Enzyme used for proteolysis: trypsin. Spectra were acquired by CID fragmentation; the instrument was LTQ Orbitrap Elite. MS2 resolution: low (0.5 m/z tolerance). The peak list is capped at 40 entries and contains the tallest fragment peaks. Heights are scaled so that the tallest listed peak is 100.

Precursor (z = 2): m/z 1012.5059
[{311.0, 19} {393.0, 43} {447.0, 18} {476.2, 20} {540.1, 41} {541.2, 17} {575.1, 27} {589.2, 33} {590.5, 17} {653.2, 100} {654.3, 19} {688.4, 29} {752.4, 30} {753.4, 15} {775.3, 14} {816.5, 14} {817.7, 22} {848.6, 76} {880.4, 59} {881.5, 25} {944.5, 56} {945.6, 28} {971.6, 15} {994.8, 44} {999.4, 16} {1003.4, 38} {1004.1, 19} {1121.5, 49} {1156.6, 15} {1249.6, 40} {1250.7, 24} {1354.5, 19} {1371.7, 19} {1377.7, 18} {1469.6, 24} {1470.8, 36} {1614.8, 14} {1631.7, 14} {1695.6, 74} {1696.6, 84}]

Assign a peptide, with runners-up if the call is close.
QTVPEGYQLQQVLM[+15.9949]MSR [fairly confident, 95%]; alternatively QTVPEGYQLQQVLMM[+15.9949]SR [doubtful, 5%]

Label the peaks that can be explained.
[(311.0, "b3-H2O"), (393.0, "y3"), (540.1, "y4"), (541.2, "y4 isotope"), (653.2, "y5"), (654.3, "y5 isotope"), (752.4, "y6"), (753.4, "y6 isotope"), (775.3, "b7"), (848.6, "y14^2+"), (880.4, "y7"), (881.5, "y7 isotope"), (999.4, "b9-NH3"), (1003.4, "parent-H2O^2+"), (1121.5, "y9"), (1249.6, "y10"), (1250.7, "y10 isotope"), (1354.5, "b12-NH3"), (1371.7, "b12"), (1469.6, "y12"), (1614.8, "b14-NH3"), (1631.7, "b14"), (1695.6, "y14"), (1696.6, "y14 isotope")]

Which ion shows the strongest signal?
The peak at m/z 653.2 is y5: the last 5 residues (LMMSR), charge 1+.

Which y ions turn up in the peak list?
y3, y4, y5, y6, y7, y9, y10, y12 and y14.

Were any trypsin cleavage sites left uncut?
No.

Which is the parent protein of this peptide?
Glucose-1-phosphatase (agp, P19926), residues 23 to 39.